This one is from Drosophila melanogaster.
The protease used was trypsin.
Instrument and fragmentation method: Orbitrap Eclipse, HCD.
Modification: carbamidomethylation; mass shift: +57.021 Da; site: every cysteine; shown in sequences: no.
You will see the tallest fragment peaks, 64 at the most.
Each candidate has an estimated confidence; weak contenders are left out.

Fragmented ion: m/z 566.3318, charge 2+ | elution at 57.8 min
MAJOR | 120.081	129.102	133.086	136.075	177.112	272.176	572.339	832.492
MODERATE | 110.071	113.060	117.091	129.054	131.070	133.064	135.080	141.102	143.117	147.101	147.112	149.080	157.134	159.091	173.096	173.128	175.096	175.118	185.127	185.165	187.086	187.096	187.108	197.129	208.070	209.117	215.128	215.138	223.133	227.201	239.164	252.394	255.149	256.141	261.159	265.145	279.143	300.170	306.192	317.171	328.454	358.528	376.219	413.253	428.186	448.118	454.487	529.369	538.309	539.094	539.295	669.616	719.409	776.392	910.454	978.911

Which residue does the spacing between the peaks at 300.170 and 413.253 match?
Taking the difference yields 113.083, in agreement with leucine or isoleucine (L/I), residue mass 113.084.

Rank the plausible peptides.
WILFPVQTK
How sure: 98%
Other possibilities: none

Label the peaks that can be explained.
272.176 -> a2; 120.081 -> imm. F; 832.492 -> y7; 572.339 -> y5; 129.102 -> y1-H2O; 159.091 -> imm. W; 300.170 -> b2; 376.219 -> y3; 147.112 -> y1; 413.253 -> b3; 719.409 -> y6

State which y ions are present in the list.
y1, y3, y5, y6 and y7.

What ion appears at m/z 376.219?
You are looking at y3 at m/z 376.219, which corresponds to the last 3 residues (QTK), charge 1+.

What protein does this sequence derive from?
Bifunctional lysine-specific demethylase and histidyl-hydroxylase NO66 (NO66, Q7K4H4), residues 219 to 227.